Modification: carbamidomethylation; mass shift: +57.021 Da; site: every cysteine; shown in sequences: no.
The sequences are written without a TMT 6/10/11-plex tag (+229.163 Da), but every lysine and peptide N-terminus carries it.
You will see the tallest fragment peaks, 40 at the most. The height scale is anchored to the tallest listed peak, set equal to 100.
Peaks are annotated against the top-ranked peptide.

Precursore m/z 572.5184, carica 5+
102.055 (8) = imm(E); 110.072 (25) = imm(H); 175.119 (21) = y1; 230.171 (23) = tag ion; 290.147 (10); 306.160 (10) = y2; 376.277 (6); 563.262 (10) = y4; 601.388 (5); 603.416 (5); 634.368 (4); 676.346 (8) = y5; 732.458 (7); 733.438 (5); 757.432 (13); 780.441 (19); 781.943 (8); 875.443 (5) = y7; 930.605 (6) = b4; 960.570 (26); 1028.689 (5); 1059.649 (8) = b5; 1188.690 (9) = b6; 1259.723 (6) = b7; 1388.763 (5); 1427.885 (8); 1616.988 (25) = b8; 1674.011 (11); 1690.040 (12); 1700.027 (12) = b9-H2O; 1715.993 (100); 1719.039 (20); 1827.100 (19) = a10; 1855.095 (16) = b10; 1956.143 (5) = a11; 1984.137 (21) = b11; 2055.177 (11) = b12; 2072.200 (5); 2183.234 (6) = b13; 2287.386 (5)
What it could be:
#1 KTLEEEAKTHEAQIQEMR (prob. 0.99)
Modifications: only the fixed ones; Elemental formula: C114[13C]12H211N30[15N]3O39S; Monoisotopic mass: 2857.5576 Da; Matched intensity: 48%; Bond coverage: 12 of 17; Source protein: Myosin-9 (MYH9, P35579); Protein's organism: Homo sapiens; Order not fixed by the main ion series: K1-E4, T9-H10, Q15-E16

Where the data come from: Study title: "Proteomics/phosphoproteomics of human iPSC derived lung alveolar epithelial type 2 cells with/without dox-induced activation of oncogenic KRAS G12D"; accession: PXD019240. Source species: Homo sapiens. Tryptic digestion, TMT 10-plex labelling of eight samples, pooling, basic reversed-phase HPLC into 12 fractions; each fraction analysed directly for proteome and after phosphopeptide enrichment; HCD on Q Exactive HF-X; MaxQuant/Andromeda peak lists. Recorded for this sample: strain: iPSC line with NKX2-1 GFP and SFTPC tdTomato reporters; material: iPSC-derived alveolar epithelial type 2 cells; genotype: doxycycline-inducible KRAS G12D in AAVS1; extract: whole proteome; tmt mix: doxycycline vs vehicle. Peptides were generated by digestion with trypsin. Instrument: Q Exactive HF-X. Multiply charged fragments may be listed at their singly charged m/z, since the data were charge-deconvoluted.